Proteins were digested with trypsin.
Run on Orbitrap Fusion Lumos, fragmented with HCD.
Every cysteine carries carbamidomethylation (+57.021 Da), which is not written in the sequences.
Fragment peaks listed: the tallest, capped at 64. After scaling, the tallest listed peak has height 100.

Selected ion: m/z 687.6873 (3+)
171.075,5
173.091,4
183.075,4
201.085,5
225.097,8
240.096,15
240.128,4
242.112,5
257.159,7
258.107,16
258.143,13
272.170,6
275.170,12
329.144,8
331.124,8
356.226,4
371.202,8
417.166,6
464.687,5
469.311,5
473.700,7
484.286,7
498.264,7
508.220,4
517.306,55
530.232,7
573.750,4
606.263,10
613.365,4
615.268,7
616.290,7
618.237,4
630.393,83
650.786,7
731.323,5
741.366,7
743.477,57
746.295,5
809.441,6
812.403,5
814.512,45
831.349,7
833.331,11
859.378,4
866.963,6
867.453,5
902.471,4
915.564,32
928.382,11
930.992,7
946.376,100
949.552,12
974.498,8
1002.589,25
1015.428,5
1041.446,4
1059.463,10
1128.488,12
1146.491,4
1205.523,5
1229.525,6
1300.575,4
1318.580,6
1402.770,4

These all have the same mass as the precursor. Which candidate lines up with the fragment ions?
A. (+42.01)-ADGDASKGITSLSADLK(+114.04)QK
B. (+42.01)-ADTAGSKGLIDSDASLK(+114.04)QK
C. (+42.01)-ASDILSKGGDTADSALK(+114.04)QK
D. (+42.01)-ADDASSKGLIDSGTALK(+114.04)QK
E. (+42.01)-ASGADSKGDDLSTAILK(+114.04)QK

Option E, (+42.01)-ASGADSKGDDLSTAILK(+114.04)QK.

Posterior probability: 0.99
Assigned peaks: 173.091 (a2); 183.075 (b2-H2O); 201.085 (b2); 240.096 (b3-H2O); 257.159 (y2-H2O); 258.107 (b3); 258.143 (y2-NH3); 275.170 (y2); 329.144 (b4); 331.124 (internal-SGAD); 356.226 (internal-LK(+114.04)); 371.202 (internal-K(+114.04)Q); 464.687 (b10-H2O++); 469.311 (internal-ILK(+114.04)); 473.700 (b10++); 484.286 (internal-LK(+114.04)Q); 517.306 (y3); 530.232 (b11++); 573.750 (b12++); 613.365 (y4-NH3); 615.268 (b13-H2O++); 630.393 (y4); 650.786 (b14-H2O++); 743.477 (y5); 809.441 (y14++); 814.512 (y6); 831.349 (b9); 866.963 (y15++); 902.471 (y16++); 915.564 (y7); 928.382 (b10-H2O); 930.992 (y17++); 946.376 (b10); 974.498 (y18++); 1002.589 (y8); 1041.446 (b11-H2O); 1059.463 (b11); 1128.488 (b12-H2O); 1146.491 (b12); 1229.525 (b13-H2O); 1300.575 (b14-H2O); 1318.580 (b14); 1402.770 (y12)